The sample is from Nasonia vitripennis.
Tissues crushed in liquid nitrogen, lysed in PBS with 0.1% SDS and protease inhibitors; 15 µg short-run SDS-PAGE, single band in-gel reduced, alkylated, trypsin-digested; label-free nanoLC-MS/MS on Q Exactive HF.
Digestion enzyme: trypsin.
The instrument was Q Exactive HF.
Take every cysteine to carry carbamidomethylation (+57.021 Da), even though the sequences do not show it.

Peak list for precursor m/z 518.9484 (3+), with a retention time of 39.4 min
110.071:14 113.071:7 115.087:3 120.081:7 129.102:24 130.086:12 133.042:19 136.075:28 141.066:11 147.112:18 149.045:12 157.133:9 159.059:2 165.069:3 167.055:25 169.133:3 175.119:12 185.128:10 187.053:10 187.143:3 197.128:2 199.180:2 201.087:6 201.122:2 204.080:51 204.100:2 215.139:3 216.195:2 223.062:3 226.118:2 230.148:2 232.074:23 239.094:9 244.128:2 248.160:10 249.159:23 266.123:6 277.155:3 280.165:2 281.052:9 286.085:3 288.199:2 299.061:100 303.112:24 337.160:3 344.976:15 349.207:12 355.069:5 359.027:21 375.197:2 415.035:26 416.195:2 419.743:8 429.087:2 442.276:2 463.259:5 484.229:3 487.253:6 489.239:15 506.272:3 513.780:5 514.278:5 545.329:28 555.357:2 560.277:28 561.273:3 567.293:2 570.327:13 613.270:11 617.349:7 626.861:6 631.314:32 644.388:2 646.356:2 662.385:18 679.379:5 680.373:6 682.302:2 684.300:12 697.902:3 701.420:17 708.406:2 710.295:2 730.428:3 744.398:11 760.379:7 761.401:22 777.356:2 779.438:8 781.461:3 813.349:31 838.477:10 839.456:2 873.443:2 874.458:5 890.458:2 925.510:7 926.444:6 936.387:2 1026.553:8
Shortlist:
* CAALLTSHGVPVTTK (confidence 99%)
Modifications: only the fixed ones
Molecular formula: C67H115N19O21S
Explained intensity: 35%
Backbone bonds with an ion: 13 of 14
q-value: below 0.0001
Protein: D-3-phosphoglycerate dehydrogenase (100116297, A0A7M7G255)
Protein's organism: Nasonia vitripennis
Order not shown by the fragments: P11-V12
Annotation: 147.112 -> y1 | 248.160 -> y2 | 349.207 -> y3 | 545.329 -> y5 | 644.388 -> y6 | 701.420 -> y7 | 838.477 -> y8 | 419.743 -> y8++ | 925.510 -> y9 | 463.259 -> y9++ | 1026.553 -> y10 | 513.780 -> y10++ | 570.327 -> y11++ | 626.861 -> y12++ | 662.385 -> y13++ | 697.902 -> y14++ | 232.074 -> b2 | 303.112 -> b3 | 416.195 -> b4 | 129.102 -> y1-H2O | 130.086 -> y1-NH3 | 230.148 -> y2-H2O | 133.042 -> a1 | 204.080 -> a2 | 110.071 -> immonium H | 514.278 -> y10++ isotope
Likely also present: HQAFEAELAANAER (3+), giving 175.119 -> y1 | 266.123 -> b2 | 337.160 -> b3 | 375.197 -> y3 | 484.229 -> b4 | 489.239 -> y4 | 560.277 -> y5 | 613.270 -> b5 | 631.314 -> y6 | 744.398 -> y7 | 813.349 -> b7 | 873.443 -> y8